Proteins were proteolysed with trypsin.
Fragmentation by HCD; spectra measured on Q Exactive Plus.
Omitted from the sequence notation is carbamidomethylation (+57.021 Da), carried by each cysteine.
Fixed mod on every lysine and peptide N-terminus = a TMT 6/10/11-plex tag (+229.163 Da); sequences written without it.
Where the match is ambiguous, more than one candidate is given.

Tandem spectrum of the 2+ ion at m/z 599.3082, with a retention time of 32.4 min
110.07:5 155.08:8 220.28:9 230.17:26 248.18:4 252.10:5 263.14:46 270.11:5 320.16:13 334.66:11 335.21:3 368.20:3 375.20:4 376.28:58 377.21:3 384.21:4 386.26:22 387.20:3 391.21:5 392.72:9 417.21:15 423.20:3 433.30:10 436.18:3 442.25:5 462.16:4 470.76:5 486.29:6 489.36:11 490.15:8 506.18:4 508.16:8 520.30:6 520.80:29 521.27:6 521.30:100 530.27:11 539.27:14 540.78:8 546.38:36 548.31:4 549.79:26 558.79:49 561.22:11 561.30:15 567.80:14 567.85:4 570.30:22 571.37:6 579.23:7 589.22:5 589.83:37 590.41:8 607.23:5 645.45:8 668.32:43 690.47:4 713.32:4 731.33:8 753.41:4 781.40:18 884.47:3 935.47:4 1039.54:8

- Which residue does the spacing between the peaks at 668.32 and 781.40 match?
  The separation is 113.08, consistent with leucine or isoleucine (L/I) at residue mass 113.08.

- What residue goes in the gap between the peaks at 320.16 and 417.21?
  Delta = 97.05; match: proline (P) (residue mass 97.05).

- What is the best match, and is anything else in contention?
  EHGDIPGPF
Confidence in the match: fairly confident, 90%

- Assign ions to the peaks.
  263.14: y2 | 320.16: y3 | 417.21: y4 | 668.32: b4 | 334.66: b4^2+ | 781.40: b5 | 391.21: b5^2+ | 935.47: b7 | 753.41: a5 | 110.07: H immonium | 230.17: cleaved tag

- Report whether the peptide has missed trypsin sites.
  No.

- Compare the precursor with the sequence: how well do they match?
  Against the calculated m/z of 599.3087, the error is -0.9 ppm.